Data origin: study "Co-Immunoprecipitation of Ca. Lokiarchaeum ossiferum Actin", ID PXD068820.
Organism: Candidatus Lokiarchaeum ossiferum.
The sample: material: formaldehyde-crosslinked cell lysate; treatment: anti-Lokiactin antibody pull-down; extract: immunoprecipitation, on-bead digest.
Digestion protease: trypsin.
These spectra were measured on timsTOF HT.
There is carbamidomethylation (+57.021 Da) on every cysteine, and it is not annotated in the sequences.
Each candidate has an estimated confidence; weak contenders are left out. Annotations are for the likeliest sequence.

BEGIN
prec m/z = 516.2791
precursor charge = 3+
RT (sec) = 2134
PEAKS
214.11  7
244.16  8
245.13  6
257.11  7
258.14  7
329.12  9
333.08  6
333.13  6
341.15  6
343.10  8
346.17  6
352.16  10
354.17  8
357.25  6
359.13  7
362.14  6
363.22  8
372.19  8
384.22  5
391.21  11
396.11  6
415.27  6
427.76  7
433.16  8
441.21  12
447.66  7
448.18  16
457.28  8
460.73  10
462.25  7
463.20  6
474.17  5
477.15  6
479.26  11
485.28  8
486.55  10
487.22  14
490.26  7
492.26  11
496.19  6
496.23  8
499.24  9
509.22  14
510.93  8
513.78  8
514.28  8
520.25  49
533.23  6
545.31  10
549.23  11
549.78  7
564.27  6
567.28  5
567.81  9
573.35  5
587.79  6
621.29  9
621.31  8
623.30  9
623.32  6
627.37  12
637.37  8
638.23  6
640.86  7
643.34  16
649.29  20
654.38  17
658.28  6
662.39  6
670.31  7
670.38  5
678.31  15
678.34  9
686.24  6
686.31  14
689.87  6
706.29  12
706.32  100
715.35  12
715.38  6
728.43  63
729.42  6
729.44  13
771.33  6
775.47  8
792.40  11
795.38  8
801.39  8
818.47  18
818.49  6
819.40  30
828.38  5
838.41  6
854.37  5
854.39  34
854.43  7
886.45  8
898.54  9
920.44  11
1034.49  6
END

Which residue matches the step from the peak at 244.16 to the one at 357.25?
The step is 113.09; leucine or isoleucine (L/I) has residue mass 113.08 and matches it.

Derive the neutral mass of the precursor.
1545.815 Da [(m/z − 1.00728) × 3].

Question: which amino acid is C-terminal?
Lysine, K.

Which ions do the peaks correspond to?
- 244.16: y2 +PK
- 357.25: y3 +I
- 728.43: y7
- 898.54: y9 +GL
- 391.21: b3 +RAY
- 520.25: b4 +E
- 649.29: b5 +E
- 706.32: b6 +G
- 819.40: b7 +L
- 920.44: b8 +T
- 460.73: b8^2+
- 1034.49: b9 +N
- 567.28: b10^2+ +V
- 801.39: b7-18
- 643.34: b12-18^2+
- 492.26: a4
- 678.31: a6
- 372.19: TNVG internal

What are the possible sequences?
RAYEEGLTNVGIPK [confident]

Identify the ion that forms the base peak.
Peak at m/z 706.32, assigned b6: the first 6 residues (RAYEEG), charge 1+.

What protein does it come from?
Crotonobetainyl-CoA reductase (NEF87_000329, A0ABY6HN94), residues 45 to 58.